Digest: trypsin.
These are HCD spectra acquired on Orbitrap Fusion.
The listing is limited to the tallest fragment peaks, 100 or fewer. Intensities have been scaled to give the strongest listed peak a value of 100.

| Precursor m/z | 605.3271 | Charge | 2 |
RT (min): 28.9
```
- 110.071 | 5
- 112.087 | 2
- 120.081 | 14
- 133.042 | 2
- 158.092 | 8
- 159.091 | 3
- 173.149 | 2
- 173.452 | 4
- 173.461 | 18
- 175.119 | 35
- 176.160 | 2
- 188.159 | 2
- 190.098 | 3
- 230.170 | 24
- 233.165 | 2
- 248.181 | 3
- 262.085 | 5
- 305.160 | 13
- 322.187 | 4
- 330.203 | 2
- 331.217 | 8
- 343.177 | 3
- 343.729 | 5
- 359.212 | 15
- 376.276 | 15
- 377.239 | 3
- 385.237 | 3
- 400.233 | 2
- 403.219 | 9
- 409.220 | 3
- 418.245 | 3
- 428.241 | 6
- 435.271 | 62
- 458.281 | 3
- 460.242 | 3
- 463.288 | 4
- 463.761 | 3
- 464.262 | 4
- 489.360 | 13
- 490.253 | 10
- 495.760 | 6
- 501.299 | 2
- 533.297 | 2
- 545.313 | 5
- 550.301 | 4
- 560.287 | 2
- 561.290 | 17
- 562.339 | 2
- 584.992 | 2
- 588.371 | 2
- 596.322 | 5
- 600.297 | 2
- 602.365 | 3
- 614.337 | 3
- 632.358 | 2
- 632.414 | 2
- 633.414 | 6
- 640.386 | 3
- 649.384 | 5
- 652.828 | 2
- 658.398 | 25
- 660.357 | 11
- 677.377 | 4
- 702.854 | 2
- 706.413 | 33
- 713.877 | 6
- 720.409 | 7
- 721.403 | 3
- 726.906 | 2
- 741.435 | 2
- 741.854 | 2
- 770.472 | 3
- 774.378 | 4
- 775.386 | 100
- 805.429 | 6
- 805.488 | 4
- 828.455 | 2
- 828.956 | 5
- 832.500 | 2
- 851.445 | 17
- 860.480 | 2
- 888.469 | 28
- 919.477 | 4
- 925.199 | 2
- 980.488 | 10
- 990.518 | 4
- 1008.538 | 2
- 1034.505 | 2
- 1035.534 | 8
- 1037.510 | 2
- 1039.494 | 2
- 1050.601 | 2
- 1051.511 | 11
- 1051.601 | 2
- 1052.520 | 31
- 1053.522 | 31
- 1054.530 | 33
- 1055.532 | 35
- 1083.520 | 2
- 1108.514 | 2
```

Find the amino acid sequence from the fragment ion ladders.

Precursor m/z 605.3271 at 2+ works out to 1208.640 Da neutral mass.

Starting from water plus a proton (19.018), the y series reads from the C-terminus:
y1 175.119: +156.101 = R
y2 322.187: +147.068 = F
y3 435.271: +113.084 = L/I
y4 550.301: +115.030 = D
y6 720.409: +170.108 = a gap (could be A + V, or G + L/I, in either order)
y7 851.445: +131.036 = M
The whole peptide (MH+) lies 358.20 above the last y ion, matching E with the terminal +229.16

b ions: N-terminus first, starting mass one proton (1.007):
b1 359.212: +358.205 = E with the terminal +229.16
b2 490.253: +131.041 = M
b3 561.290: +71.037 = A
b4 660.357: +99.067 = V
b5 775.386: +115.029 = D
b6 888.469: +113.083 = L/I
b7 1035.534: +147.065 = F
From the last b ion to the whole peptide (MH+ - H2O): 156.10 = R

Sequence matched: [TMT6plex]-EMAVDLFR (theoretical mass 1208.643 Da). Telling L from I takes more than these masses.

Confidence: 99%
Identified fragments: 112.087: Imm-R-NH3; 120.081: Imm-F; 158.092: y1-NH3; 175.119: y1; 230.170: whole tag; 305.160: y2-NH3; 322.187: y2; 331.217: a1; 359.212: b1; 418.245: y3-NH3; 435.271: y3; 490.253: b2; 533.297: a3; 550.301: y4; 561.290: b3; 596.322: p-H2O++; 660.357: b4; 720.409: y6; 775.386: b5; 851.445: y7; 860.480: a6; 888.469: b6; 1035.534: b7